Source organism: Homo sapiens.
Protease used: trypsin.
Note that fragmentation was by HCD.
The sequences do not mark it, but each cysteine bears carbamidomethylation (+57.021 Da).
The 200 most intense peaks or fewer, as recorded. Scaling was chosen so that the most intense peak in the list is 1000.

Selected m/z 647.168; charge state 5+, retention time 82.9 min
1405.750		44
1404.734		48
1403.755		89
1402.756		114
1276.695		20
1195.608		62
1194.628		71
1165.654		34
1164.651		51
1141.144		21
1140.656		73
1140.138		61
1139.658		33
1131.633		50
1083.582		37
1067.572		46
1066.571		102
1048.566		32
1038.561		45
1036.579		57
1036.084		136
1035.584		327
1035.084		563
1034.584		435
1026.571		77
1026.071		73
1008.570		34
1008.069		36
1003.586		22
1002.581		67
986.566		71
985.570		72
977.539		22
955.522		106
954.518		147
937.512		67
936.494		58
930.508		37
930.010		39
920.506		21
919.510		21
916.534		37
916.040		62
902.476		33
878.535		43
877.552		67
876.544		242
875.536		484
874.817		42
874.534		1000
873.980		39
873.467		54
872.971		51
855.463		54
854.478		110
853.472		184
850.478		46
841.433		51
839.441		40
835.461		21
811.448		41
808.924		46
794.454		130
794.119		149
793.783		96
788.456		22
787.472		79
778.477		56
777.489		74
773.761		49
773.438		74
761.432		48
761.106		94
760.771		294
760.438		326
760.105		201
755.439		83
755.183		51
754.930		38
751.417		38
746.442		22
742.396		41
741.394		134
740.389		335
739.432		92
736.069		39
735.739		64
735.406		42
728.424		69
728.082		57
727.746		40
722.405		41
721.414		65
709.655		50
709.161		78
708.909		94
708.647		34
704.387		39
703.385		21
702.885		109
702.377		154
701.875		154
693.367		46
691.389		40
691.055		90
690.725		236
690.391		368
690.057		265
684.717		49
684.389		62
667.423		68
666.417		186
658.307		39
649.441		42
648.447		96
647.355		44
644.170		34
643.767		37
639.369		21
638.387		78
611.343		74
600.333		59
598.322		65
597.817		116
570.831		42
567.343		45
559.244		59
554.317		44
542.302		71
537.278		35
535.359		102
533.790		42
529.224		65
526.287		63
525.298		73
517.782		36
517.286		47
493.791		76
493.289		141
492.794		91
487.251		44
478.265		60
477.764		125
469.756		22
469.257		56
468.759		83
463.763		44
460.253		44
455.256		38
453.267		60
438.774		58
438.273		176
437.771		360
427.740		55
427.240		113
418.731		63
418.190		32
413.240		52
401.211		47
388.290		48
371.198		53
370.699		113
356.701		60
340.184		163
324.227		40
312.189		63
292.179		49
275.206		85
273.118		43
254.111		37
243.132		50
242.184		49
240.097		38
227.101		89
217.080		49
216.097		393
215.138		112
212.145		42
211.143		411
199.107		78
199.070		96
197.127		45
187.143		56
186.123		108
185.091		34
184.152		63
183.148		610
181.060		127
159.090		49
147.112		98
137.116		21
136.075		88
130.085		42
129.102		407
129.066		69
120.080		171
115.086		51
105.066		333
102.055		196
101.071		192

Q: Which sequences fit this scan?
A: SQGKPIELTPLPLLKDVPSSEQPELFLKK, 0.99

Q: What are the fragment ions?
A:
y1+	147.11
y2+	275.21
y3+	388.29
y4+	535.36
y6+	777.49
y7+	874.53
y7++	437.77
y7+++	292.18
y9+	1131.63
y12+	1402.76
y12++	701.88
y13++	751.42
y14++	808.92
y15++	872.97
y18++	1034.58
y18+++	690.06
y19+++	727.75
y20++	1139.66
y20+++	760.11
y21+++	793.78
b2+	216.10
b3+	273.12
b4+	401.21
b6+	611.34
b7+	740.39
b7++	370.70
b8+	853.47
b8++	427.24
b9+	954.52
b9++	477.76
b10++	526.29
b11+	1164.65
y1-H2O+	129.10
y1-NH3+	130.09
y8-NH3+	985.57
y8-H2O++	492.79
y8-NH3++	493.29
y12-NH3++	693.37
y17-NH3++	977.54
y18-NH3++	1026.07
b2-NH3+	199.07
b8-H2O+	835.46
b8-NH3++	418.73
b9-H2O++	468.76
b10-H2O++	517.29
b10-NH3++	517.78
precursor-NH3^5	643.77
PI-CO internal	183.15
PS internal	185.09
GK internal	186.12
LT-CO internal	187.14
VP internal	197.13
TP internal	199.11
PI internal	211.14
LT internal	215.14
SE internal	217.08
PE internal	227.10
LK internal	242.18
IE internal	243.13
LTP internal	312.19
LPL internal	324.23
PIE internal	340.18
PIEL internal	453.27
PELF internal	487.25
PSSEQ internal	529.22
PIELT internal	554.32
PLLKD internal	567.34
PELFL internal	600.33
PLLKDV internal	666.42
PELFLK internal	728.42
immonium Q	101.07
immonium E	102.06
immonium F	120.08
PI-CO internal iso1	184.15
PI internal iso1	212.15
b7++ iso1	371.20
b8++ iso1	427.74
y7++ iso1	438.27
y7++ iso2	438.77
b9-H2O++ iso1	469.26
b9-H2O++ iso2	469.76
b9++ iso1	478.27
y8-NH3++ iso1	493.79
PLLKDV internal iso1	667.42
y18+++ iso1	690.39
y18+++ iso2	690.73
y18+++ iso3	691.06
y12++ iso1	702.38
y12++ iso2	702.89
y12++ iso3	703.39
y19+++ iso1	728.08
b7+ iso1	741.39
b7+ iso2	742.40
y20+++ iso1	760.44
y20+++ iso2	760.77
y20+++ iso3	761.11
y21+++ iso1	794.12
y21+++ iso2	794.45
b8+ iso1	854.48
y15++ iso1	873.47
y7+ iso1	875.54
y7+ iso2	876.54
y7+ iso3	877.55
b9+ iso1	955.52
y8-NH3+ iso1	986.57
y18-NH3++ iso1	1026.57
y18++ iso1	1035.08
y18++ iso2	1035.58
y18++ iso3	1036.08
b11+ iso1	1165.65
y12+ iso1	1403.76

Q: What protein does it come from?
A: Serine/threonine-protein phosphatase 2A 56 kDa regulatory subunit epsilon isoform (PPP2R5E, Q16537), residues 38 to 66.

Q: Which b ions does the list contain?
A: b2, b3, b4, b6, b7, b8, b9, b10 and b11.

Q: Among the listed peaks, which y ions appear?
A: y1, y2, y3, y4, y6, y7, y9, y12, y13, y14, y15, y18, y19, y20 and y21.